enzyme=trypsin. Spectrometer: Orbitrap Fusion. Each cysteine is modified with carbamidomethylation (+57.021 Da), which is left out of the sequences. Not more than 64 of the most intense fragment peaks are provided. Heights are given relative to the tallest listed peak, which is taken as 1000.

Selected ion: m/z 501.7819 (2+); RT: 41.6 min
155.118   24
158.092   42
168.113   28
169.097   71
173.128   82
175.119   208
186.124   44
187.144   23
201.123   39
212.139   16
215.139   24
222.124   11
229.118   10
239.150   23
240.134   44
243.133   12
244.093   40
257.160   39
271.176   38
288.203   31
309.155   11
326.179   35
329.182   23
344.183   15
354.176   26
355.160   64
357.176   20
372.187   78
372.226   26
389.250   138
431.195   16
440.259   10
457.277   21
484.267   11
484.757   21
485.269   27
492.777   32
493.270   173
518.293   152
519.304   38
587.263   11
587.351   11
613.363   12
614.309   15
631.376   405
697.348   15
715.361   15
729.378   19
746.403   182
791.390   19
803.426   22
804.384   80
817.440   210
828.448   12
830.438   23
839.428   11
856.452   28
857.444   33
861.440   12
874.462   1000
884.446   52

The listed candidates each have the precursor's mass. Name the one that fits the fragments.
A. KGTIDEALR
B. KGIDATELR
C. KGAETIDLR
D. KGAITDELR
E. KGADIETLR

Option E. In terms of matched b and y ions, the counts are 7 for A, 9 for B, 9 for C, 9 for D and 15 for E.

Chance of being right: 99%
Assigned peaks: 175.119 -> y1, 288.203 -> y2, 389.250 -> y3, 518.293 -> y4, 631.376 -> y5, 746.403 -> y6, 817.440 -> y7, 874.462 -> y8, 186.124 -> b2, 257.160 -> b3, 372.187 -> b4, 485.269 -> b5, 614.309 -> b6, 715.361 -> b7, 828.448 -> b8, 158.092 -> y1-NH3, 271.176 -> y2-NH3, 372.226 -> y3-NH3, 613.363 -> y5-H2O, 729.378 -> y6-NH3, 856.452 -> y8-H2O, 168.113 -> b2-H2O, 169.097 -> b2-NH3, 239.150 -> b3-H2O, 240.134 -> b3-NH3, 354.176 -> b4-H2O, 355.160 -> b4-NH3, 697.348 -> b7-H2O, 457.277 -> a5, 492.777 -> prec-H2O(2+), 493.270 -> prec-NH3(2+), 187.144 -> internal TL-CO, 201.123 -> internal DI-CO, 215.139 -> internal TL, 229.118 -> internal DI, 243.133 -> internal IE, 244.093 -> internal GAD, 344.183 -> internal IET, 357.176 -> internal GADI